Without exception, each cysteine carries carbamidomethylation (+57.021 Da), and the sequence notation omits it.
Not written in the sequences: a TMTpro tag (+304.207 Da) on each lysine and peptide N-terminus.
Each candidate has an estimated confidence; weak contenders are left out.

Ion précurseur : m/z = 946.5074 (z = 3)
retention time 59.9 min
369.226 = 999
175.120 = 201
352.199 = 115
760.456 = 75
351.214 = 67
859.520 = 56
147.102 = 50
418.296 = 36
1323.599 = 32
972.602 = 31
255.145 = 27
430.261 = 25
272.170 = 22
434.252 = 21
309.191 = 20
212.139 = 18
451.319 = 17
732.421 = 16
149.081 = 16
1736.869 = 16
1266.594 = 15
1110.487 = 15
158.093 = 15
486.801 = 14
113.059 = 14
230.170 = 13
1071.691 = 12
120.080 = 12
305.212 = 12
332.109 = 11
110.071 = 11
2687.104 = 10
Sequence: VLDGAVLVLCAVGGVQCQTMTVSR
Assignment confidence: good
Calculated monoisotopic mass: 2836.4934 Da | Precursor error: +2.5 ppm | Intensity explained: 23% | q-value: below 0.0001 | Protein match: Elongation factor G, mitochondrial (Gfm1, Q8K0D5) | Protein positions: 138-161 | Species: Mus musculus | Measured neutral mass: 2836.500 Da | Order not shown by the fragments: V1-A5, L9-V12, G14-V15, Q16-S23
Fragment ions:
369.226 = 999 [none]
175.120 = 201 [y(1)+]
352.199 = 115 [none]
760.456 = 75 [b(5)+]
351.214 = 67 [none]
859.520 = 56 [b(6)+]
147.102 = 50 [none]
418.296 = 36 [none]
1323.599 = 32 [y(12)+]
972.602 = 31 [b(7)+]
255.145 = 27 [none]
430.261 = 25 [none]
272.170 = 22 [none]
434.252 = 21 [none]
309.191 = 20 [none]
212.139 = 18 [none]
451.319 = 17 [none]
732.421 = 16 [none]
149.081 = 16 [none]
1736.869 = 16 [none]
1266.594 = 15 [y(11)+]
1110.487 = 15 [y(9)+]
158.093 = 15 [y(1)-NH3+]
486.801 = 14 [none]
113.059 = 14 [none]
230.170 = 13 [none]
1071.691 = 12 [b(8)+]
120.080 = 12 [none]
305.212 = 12 [whole tag]
332.109 = 11 [none]
110.071 = 11 [none]
2687.104 = 10 [none]

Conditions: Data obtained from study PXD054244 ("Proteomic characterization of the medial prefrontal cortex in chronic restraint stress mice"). Sample from Mus musculus. The sample: material: medial prefrontal cortex. Proteins were proteolysed with trypsin. What were the spectra measured on? Orbitrap Fusion Lumos.